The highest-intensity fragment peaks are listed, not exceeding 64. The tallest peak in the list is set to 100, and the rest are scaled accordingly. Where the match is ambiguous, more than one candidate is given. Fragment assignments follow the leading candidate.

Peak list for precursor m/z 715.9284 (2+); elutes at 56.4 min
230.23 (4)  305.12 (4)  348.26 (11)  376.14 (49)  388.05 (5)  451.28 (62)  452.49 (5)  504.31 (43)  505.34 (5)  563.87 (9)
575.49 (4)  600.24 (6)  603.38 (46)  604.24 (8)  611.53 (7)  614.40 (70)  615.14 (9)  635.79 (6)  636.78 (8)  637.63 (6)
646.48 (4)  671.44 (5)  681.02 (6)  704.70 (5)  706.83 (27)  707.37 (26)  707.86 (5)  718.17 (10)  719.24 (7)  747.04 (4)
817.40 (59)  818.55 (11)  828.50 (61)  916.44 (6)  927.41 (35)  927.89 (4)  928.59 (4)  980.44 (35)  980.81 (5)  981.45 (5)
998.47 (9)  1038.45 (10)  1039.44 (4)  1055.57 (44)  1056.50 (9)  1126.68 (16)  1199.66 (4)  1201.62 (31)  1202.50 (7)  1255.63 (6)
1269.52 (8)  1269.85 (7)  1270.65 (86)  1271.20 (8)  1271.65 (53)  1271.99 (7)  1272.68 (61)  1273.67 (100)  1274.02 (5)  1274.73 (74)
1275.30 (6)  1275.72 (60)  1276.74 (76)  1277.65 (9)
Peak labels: 348.26 = a1, 376.14 = b1, 451.28 = y1, 504.31 = b2, 505.34 = b2 isotope, 575.49 = a3, 603.38 = b3, 604.24 = b3 isotope, 614.40 = y2, 706.83 = parent-H2O 2+, 718.17 = b4, 817.40 = b5, 818.55 = b5 isotope, 828.50 = y4, 927.41 = y5, 980.44 = b6, 1038.45 = y6-NH3, 1039.44 = y6-NH3 isotope, 1055.57 = y6, 1056.50 = y6 isotope
Call: [TMTpro]-AQVDVYK[TMTpro] (99%)
Modified residues: a TMTpro tag on the N-terminus and a TMTpro tag on K7
Theoretical neutral mass: 1429.8426 Da
Precursor error: -0.3 ppm
Share of listed intensity explained: 43%
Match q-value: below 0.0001
Protein: 4-hydroxy-3-methylbut-2-en-1-yl diphosphate synthase (flavodoxin) (ispG, A0A291QKR2)
Protein's organism: Streptomyces formicae
Residues whose order the peaks leave open: none

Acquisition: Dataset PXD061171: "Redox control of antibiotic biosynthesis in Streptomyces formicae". Species of origin: Streptomyces formicae. Conditions of this sample: material: whole-cell biomass; medium: SFM agar; time: 5 days growth. Enzyme used for proteolysis: trypsin. MS instrument: Orbitrap Eclipse | fragmentation: CID. Fragment m/z values are accurate only to about 0.5.